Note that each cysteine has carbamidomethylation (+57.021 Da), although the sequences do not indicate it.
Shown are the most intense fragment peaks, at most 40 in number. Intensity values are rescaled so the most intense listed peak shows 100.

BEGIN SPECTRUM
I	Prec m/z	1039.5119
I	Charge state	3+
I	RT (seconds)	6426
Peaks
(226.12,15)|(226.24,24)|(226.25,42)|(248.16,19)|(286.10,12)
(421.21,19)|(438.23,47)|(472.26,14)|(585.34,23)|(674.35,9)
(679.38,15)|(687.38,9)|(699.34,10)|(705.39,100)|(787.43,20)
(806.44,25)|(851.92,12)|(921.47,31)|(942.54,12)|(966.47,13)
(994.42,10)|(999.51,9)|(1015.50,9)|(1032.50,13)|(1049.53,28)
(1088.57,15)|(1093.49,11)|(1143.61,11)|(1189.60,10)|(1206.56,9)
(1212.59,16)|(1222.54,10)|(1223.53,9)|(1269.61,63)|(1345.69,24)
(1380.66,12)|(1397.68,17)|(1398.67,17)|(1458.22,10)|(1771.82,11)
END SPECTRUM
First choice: TTPGGFLITEATGVSDTAQGYQDTPGIW[Trp->Kynurenin]TK (prob. 0.90)
Theoretical neutral mass: 3115.4986 Da
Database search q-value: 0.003
Source protein: 12-oxophytodienoate reductase 1 (OPR1, Q8LAH7)
Peak identities:
ion	m/z
y2	248.16
y3-NH3	421.21
y3	438.23
int PGGFL	472.26
int PGGFLI	585.34
b7	674.35
y6-H2O	687.38
y12^2	699.34
y6	705.39
b8	787.43
y7	806.44
y8	921.47
b10-H2O	999.51
y9-NH3	1032.50
y9	1049.53
b11	1088.57
b12	1189.60
y10	1212.59
y11	1269.61
b14	1345.69
y26^2	1380.66
y12	1397.68
y16	1771.82

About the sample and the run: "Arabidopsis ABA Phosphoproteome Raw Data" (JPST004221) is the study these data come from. The sample was sourced from Arabidopsis thaliana. Enzyme used for proteolysis: trypsin. Run on Q Exactive, fragmented with HCD.